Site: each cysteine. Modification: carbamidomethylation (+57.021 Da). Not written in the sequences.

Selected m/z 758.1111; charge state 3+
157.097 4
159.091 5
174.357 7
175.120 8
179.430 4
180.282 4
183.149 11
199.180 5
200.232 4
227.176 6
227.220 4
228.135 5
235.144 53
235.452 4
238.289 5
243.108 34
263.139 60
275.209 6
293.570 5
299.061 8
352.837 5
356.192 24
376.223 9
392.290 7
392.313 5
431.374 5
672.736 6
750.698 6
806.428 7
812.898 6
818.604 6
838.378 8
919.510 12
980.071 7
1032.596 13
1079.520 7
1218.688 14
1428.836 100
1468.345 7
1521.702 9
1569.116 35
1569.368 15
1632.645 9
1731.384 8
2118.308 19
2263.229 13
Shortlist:
1. VYLLNQLPISVLLDDTSIKK (90%)
Molecular formula: C105H178N24O31; Monoisotopic mass: 2271.3090 Da; Cleavages seen: 8 of 19; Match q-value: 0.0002; Protein's organism: Schistosoma mansoni; Observed mass: 2271.311 Da
Explained peaks: y2 275.209, y7 806.428, y8 919.510, y9 1032.596, y11 1218.688, y13 1428.836, b2 263.139, b3 376.223, a2 235.144, LL-CO internal 199.180, LL internal 227.176, LN internal 228.135, NQ internal 243.108, LNQ internal 356.192

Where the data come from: Source species: Schistosoma mansoni. Conditions of this sample: material: esophageal fragment; time: adult, 45 days after mouse infection. Cleaved with trypsin.